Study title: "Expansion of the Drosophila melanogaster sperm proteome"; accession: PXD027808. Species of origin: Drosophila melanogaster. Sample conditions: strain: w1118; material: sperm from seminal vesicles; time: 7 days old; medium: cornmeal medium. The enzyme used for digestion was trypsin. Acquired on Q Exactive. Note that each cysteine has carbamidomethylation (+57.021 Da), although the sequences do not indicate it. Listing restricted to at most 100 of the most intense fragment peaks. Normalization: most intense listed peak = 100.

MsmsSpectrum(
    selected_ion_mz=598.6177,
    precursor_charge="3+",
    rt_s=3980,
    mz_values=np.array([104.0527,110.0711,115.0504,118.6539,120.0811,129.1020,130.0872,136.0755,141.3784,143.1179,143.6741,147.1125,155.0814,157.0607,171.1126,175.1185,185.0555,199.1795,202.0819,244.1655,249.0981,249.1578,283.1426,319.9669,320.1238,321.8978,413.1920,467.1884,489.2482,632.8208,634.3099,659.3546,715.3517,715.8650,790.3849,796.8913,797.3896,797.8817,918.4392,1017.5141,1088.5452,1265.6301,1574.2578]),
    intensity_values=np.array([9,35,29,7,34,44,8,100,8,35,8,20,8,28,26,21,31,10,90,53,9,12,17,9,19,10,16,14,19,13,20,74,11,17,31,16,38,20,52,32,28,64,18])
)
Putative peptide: SNYFQHVQMGIMNPK
Reliability: 99%
Chemical formula: C79H120N22O22S2
Matched intensity: 69%
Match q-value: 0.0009
Protein: Dynein heavy chain at 62B (Dhc62B, Q7KVA7)
Organism: Drosophila melanogaster
Peak assignments: Imm-M = 104.0527 | Imm-H = 110.0711 | Imm-F = 120.0811 | y1-H2O+ = 129.1020 | y1-NH3+ = 130.0872 | Imm-Y = 136.0755 | int. GI-CO = 143.1179 | y1+ = 147.1125 | int. GI = 171.1126 | b2-NH3+ = 185.0555 | b2+ = 202.0819 | y2+ = 244.1655 | int. FQH = 413.1920 | y4+ = 489.2482 | y6+ = 659.3546 | y12++ = 715.3517 | y7+ = 790.3849 | y13++ = 796.8913 | y8+ = 918.4392 | y9+ = 1017.5141 | y11-NH3+ = 1265.6301